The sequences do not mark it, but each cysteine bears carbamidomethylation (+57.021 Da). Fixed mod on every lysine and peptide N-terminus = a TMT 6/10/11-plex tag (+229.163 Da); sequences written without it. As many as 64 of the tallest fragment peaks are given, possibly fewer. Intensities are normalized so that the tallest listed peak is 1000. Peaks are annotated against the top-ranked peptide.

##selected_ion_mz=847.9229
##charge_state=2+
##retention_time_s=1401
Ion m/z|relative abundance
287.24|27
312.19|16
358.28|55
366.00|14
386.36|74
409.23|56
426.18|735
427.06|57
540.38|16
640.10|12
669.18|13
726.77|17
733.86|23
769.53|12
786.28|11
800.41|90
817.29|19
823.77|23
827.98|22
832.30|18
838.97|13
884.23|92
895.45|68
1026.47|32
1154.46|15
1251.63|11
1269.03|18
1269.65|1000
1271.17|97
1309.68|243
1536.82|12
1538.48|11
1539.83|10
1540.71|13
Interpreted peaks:
b1: 287.24
a2: 358.28
b2: 386.36
y4-17: 409.23
y4: 426.18
y4 13C: 427.06
b4: 540.38
b6: 800.41
y8: 895.45
b8: 1026.47
b10-18: 1251.63
b10: 1269.65
y12: 1309.68
Best match: GVPGMEPEQDPGPR, 0.99
Precursor mass error: +0.9 ppm
Intensity explained: 84%
Bond coverage: 6 of 13
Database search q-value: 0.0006
Precursor neutral mass: 1693.831 Da
Residues the ladder does not order: P3-G4, M5-E6, P7-E8, Q9-D10, P11-R14

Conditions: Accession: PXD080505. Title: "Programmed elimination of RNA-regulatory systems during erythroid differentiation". Species listed for the study: Homo sapiens and Mus musculus. Recorded for this sample: material: sorted blood reticulocytes; method: TMT multiplexed, SPS-MS3 with FAIMS; fraction: BPRP fraction 08. Protease for the digest: trypsin. Ion dissociation was performed by CID. Fragment masses are of low resolution, good to about 0.5 m/z.